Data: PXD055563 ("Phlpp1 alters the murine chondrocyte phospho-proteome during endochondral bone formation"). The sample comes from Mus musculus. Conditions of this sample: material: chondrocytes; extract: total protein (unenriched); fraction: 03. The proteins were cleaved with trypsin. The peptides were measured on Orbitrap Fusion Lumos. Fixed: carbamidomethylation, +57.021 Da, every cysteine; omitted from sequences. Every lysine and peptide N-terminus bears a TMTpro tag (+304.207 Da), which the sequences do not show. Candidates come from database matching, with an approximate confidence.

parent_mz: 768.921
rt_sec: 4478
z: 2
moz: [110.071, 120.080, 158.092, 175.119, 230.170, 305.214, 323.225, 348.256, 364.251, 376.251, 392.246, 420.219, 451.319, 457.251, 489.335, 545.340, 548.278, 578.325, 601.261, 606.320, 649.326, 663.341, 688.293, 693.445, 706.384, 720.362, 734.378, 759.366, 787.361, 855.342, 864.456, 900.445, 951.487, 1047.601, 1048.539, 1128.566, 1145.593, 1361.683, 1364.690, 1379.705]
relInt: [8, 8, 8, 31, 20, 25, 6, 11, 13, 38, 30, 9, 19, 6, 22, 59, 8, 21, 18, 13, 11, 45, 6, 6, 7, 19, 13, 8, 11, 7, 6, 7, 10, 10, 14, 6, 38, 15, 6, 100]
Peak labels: {"175.12": "y1", "545.34": "y5", "864.46": "y8", "951.49": "y9", "1048.54": "y10", "1145.59": "y11", "392.25": "b1", "158.09": "y1-NH3", "1128.57": "y11-NH3", "364.25": "a1", "601.26": "internal PPSGFD", "120.08": "F immonium", "305.21": "whole tag"}
Proposed peptide: SPPSGFDSVIAR
How sure: 0.99
Share of listed intensity explained: 37%
Bond coverage: 6 of 11
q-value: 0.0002
Protein: Protein mono-ADP-ribosyltransferase PARP3 (Parp3, Q3ULW8)
Neutral mass: 1535.827 Da
Order not fixed by the main ion series: G5-D7, S8-A11